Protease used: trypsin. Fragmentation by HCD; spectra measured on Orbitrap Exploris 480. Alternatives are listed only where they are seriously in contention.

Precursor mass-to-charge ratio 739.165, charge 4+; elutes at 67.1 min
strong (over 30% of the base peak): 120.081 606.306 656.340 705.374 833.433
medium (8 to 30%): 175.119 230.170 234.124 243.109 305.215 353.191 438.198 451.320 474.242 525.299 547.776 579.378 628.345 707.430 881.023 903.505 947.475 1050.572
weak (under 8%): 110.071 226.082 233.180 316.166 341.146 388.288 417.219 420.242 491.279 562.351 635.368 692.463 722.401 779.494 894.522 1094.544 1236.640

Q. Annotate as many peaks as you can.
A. y1 +K(tmtpro) at 451.320, y2 +Q at 579.378, y3 +I at 692.463, y4 +S at 779.494, y5 +D at 894.522, y7^2 +SK(tmtpro) at 707.430, y10^2 +SFI at 881.023, b1 +(tmtpro)-D at 420.242, b2 +A at 491.279, b3 +D at 606.306, b4 +V at 705.374, b5 +Q at 833.433, b6 +N at 947.475, b7 +F at 1094.544, y2-NH3 at 562.351, int QN at 243.109, int SK(tmtpro)D at 635.368, int SK(tmtpro)DS at 722.401, F immonium at 120.081, tag ion at 305.215

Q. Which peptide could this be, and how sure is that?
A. (tmtpro)-DADVQNFVSFISK(tmtpro)DSIQK(tmtpro), 0.99